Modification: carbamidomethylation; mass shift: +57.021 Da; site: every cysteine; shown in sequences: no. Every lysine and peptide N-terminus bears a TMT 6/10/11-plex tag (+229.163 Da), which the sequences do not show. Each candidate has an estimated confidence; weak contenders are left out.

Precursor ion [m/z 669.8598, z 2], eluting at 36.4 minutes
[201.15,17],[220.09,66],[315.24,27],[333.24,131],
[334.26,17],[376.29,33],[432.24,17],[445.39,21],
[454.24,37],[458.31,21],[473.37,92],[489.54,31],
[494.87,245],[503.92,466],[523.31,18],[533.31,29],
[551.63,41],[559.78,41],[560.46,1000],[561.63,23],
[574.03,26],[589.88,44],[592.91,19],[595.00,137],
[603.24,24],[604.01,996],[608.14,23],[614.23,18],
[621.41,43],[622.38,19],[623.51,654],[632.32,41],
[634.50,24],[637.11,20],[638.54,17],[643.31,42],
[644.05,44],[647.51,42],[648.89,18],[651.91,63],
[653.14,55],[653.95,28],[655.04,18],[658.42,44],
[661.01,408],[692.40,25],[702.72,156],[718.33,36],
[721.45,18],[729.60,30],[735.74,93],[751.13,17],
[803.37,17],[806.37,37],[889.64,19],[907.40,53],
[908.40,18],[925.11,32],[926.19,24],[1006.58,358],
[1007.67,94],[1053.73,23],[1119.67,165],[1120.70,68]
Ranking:
- DLYANTVLSGG | very high, 99%
Chemical formula: C56[13C]4H96N13[15N]O20 | Theoretical neutral mass: 1337.7030 Da | Cleavages seen: 7 of 10 | Order not shown by the fragments: D1-L2, S9-G11
Ions assigned:
[201.15,17] ?,[220.09,66] y3+,[315.24,27] y4-H2O+,[333.24,131] y4+,
[334.26,17] ?,[376.29,33] ?,[432.24,17] ?,[445.39,21] ?,
[454.24,37] ?,[458.31,21] b2+,[473.37,92] ?,[489.54,31] ?,
[494.87,245] ?,[503.92,466] ?,[523.31,18] ?,[533.31,29] y6+,
[551.63,41] ?,[559.78,41] ?,[560.46,1000] ?,[561.63,23] ?,
[574.03,26] ?,[589.88,44] ?,[592.91,19] ?,[595.00,137] ?,
[603.24,24] ?,[604.01,996] ?,[608.14,23] ?,[614.23,18] ?,
[621.41,43] b3+,[622.38,19] b3+ M+1,[623.51,654] ?,[632.32,41] ?,
[634.50,24] ?,[637.11,20] ?,[638.54,17] ?,[643.31,42] ?,
[644.05,44] ?,[647.51,42] y7+,[648.89,18] ?,[651.91,63] ?,
[653.14,55] ?,[653.95,28] ?,[655.04,18] ?,[658.42,44] ?,
[661.01,408] precursor-H2O++,[692.40,25] b4+,[702.72,156] ?,[718.33,36] y8+,
[721.45,18] ?,[729.60,30] ?,[735.74,93] ?,[751.13,17] ?,
[803.37,17] ?,[806.37,37] b5+,[889.64,19] ?,[907.40,53] b6+,
[908.40,18] b6+ M+1,[925.11,32] ?,[926.19,24] ?,[1006.58,358] b7+,
[1007.67,94] b7+ M+1,[1053.73,23] ?,[1119.67,165] b8+,[1120.70,68] b8+ M+1

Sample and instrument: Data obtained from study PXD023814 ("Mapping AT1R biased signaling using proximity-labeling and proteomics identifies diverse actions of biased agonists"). Derived from Homo sapiens. Proteolytic enzyme: trypsin. The technique used to fragment the peptides was CID. Fragment m/z values are accurate only to about 0.5.